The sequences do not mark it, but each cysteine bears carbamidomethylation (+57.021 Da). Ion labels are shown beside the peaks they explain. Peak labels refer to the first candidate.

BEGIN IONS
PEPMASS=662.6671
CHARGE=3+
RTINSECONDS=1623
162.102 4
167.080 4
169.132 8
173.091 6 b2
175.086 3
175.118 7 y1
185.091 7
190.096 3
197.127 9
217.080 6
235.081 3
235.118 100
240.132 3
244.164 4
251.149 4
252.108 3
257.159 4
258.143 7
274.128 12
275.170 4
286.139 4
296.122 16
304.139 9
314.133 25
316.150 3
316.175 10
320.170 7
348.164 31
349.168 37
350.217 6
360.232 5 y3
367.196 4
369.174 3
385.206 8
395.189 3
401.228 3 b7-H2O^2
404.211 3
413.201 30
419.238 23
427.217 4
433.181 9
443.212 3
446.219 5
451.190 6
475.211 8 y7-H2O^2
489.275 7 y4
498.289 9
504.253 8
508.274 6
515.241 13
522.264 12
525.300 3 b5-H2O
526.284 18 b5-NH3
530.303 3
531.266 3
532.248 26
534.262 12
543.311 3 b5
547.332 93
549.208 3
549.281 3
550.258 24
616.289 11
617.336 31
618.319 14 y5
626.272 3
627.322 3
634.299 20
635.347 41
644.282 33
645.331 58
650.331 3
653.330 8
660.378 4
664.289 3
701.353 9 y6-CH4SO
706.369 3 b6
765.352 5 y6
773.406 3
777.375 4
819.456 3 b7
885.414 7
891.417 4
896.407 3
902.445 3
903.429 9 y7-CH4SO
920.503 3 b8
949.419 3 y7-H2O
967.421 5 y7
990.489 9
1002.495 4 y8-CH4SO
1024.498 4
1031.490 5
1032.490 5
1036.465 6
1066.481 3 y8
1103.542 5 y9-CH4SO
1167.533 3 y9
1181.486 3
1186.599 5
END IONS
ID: TAIKEYLTVW(+15.99)M(+15.99)EEGKR (0.40); alternatively something else (0.60)
Observed mass: 1984.979 Da

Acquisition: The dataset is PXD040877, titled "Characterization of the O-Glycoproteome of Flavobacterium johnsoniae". Taxon: Flavobacterium johnsoniae UW101. The sample: strain: UW101; material: soluble fraction; extract: SDS-PAGE gel bands, trypsin digest. Protease used: trypsin. Note that the instrument was Orbitrap Fusion Lumos.